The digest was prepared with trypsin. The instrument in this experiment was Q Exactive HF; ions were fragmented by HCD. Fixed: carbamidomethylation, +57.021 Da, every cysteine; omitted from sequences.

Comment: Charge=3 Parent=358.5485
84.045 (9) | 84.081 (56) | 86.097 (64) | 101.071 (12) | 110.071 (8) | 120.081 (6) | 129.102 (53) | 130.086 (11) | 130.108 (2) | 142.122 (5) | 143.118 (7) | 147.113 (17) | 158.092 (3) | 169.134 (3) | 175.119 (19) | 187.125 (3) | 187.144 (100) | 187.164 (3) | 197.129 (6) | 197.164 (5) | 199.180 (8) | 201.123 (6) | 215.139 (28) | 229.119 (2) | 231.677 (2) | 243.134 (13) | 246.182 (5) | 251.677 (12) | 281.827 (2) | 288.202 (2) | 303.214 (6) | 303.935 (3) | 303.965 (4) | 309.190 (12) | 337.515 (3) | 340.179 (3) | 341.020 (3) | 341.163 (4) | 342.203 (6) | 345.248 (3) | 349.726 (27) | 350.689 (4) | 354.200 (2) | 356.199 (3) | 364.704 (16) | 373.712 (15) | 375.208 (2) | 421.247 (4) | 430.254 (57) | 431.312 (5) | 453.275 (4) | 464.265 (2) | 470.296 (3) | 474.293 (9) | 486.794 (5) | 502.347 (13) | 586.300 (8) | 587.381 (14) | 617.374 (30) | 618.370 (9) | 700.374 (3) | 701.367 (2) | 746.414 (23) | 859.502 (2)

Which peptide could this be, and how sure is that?
1. TIIEDAKKR (prob. 99%)

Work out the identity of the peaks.
175.119 = y1; 303.214 = y2; 431.312 = y3; 502.347 = y4; 251.677 = y4^2; 617.374 = y5; 309.190 = y5^2; 746.414 = y6; 373.712 = y6^2; 859.502 = y7; 430.254 = y7^2; 486.794 = y8^2; 215.139 = b2; 158.092 = y1-NH3; 364.704 = y6-H2O^2; 421.247 = y7-H2O^2; 197.129 = b2-H2O; 187.144 = a2; 243.134 = internal IE; 84.045 = imm(E-H2O); 84.081 = imm(K-NH3); 86.097 = imm(L/I)

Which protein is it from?
MICOS complex subunit Mic60 (Immt, Q8CAQ8), residues 306 to 314.

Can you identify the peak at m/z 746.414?
m/z 746.414 is y6: the last 6 residues (EDAKKR), charge 1+.

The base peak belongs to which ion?
The ion at m/z 187.144 is a2, corresponding to the first 2 residues (TI), charge 1+, minus CO.